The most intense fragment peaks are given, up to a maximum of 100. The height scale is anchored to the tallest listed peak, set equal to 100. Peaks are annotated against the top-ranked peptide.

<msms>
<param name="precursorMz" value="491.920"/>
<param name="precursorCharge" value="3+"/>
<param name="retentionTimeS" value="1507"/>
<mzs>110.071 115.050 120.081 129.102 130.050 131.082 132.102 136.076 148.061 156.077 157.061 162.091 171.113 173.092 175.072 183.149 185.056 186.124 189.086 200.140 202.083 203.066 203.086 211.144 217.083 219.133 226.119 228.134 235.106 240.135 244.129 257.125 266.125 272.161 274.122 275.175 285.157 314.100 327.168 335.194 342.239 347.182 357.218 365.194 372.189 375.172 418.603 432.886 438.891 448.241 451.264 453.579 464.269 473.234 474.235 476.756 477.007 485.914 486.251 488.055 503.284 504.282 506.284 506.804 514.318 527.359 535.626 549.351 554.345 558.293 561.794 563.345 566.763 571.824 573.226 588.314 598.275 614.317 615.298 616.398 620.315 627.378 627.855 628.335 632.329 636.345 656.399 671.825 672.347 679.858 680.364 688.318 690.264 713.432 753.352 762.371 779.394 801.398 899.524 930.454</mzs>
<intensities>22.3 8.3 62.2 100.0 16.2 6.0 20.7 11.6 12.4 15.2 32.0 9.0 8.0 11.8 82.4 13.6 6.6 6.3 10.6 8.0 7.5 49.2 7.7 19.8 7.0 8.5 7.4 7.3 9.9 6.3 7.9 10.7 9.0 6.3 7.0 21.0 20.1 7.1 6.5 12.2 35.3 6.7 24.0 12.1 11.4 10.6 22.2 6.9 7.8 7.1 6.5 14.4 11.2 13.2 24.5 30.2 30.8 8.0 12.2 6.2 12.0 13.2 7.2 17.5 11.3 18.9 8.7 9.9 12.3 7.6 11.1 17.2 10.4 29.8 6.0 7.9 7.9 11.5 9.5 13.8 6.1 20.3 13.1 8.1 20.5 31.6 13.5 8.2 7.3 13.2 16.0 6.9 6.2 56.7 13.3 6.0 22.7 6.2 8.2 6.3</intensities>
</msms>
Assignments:
| m/z | ion |
|---|---|
| 132.102 | y1 +L |
| 342.239 | y3 +PL |
| 527.359 | y5 +GK |
| 656.399 | y6 +E |
| 899.524 | y8 +DK |
| 514.318 | y9++ +K |
| 571.824 | y10++ +D |
| 636.345 | y11++ +E |
| 679.858 | y12++ +S |
| 453.579 | y12+++ |
| 203.066 | b2 +DS |
| 690.264 | b6 |
| 566.763 | b10++ |
| 671.825 | b12++ +PL |
| 185.056 | b2-H2O |
| 314.100 | b3-H2O |
| 175.072 | a2 |
| 485.914 | precursor-H2O+++ |
| 486.251 | precursor-NH3+++ |
| 680.364 | y12++ isotope |
Peptide: DSEDKDKEGKPLL
Reliability: firm
Not ruled out: none
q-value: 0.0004; From protein: Elongation factor 2 (EEF2, P13639); Taxon: Homo sapiens; Precursor neutral mass: 1472.738 Da; Order taken from the database: G9-K10, P11-L12

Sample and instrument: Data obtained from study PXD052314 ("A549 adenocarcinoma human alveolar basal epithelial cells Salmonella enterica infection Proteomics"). Species in the dataset: Escherichia coli and Homo sapiens. Experimental condition: strain: A549; material: cells. No protease was used to prepare these peptides. Fragment spectra were generated by HCD and measured on Orbitrap Exploris 480.